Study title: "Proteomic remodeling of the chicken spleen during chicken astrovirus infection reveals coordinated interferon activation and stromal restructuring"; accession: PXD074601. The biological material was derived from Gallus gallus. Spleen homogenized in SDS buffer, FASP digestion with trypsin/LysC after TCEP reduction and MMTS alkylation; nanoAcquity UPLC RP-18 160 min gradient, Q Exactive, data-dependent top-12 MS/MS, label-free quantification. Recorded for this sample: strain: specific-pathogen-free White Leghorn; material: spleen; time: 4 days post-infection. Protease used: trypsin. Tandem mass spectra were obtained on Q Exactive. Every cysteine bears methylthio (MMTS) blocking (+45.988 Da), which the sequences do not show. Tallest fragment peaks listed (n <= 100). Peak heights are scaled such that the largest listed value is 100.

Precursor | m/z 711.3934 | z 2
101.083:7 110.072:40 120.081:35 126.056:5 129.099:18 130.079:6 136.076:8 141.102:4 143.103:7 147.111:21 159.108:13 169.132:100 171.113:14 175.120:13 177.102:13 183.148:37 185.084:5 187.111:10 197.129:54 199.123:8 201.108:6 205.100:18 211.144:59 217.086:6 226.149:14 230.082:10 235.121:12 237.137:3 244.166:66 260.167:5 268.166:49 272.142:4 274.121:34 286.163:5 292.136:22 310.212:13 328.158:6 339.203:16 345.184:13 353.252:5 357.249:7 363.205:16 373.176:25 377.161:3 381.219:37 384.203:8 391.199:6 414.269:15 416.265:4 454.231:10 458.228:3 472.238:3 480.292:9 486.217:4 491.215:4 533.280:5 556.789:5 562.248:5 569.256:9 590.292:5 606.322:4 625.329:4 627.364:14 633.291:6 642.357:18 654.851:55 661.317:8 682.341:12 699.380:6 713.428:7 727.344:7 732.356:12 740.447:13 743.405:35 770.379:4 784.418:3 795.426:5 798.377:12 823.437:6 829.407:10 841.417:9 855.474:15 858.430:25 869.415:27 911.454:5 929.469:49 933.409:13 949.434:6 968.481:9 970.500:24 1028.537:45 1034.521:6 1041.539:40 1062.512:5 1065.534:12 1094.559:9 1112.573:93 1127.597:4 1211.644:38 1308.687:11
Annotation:
y1 +K 147.111
y2 +P 244.166
y3 +H 381.219
y4 +V 480.292
y5 +F 627.364
y6 +I 740.447
y7 +D 855.474
y8 +D 970.500
y9 +A 1041.539
y10 +A 1112.573
y10²⁺ 556.789
y11 +V 1211.644
y11²⁺ 606.322
y12 +P 1308.687
y12²⁺ 654.851
b2 +IP 211.144
b3 +V 310.212
b7 682.341
b8 +I 795.426
y10-H2O 1094.559
a2 183.148
int. PVA 268.166
int. PVAA 339.203
int. FVH 384.203
int. PVAAD 454.231
int. DDIF 491.215
int. PVAADD 569.256
imm H 110.072
imm F 120.081
Candidate: IPVAADDIFVHPK, secure, 99%
Mods: none
Formula: C67H104N16O18
Theoretical neutral mass: 1420.7715 Da
Precursor mass error: +0.6 ppm
Cleavages seen: 12 of 12
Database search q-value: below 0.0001
Source protein: Chymotrypsin like elastase 3B (CELA3B, A0A8V0YWP8)
Protein positions: 148-160
Likely interfering peptide: GFSVVADTPELQR, 2+, precursor 709.87. Ions: y1 175.120, b4 391.199, y3 416.265, y5 642.357, y6 743.405, y7 858.430, y8 929.469, y9 1028.537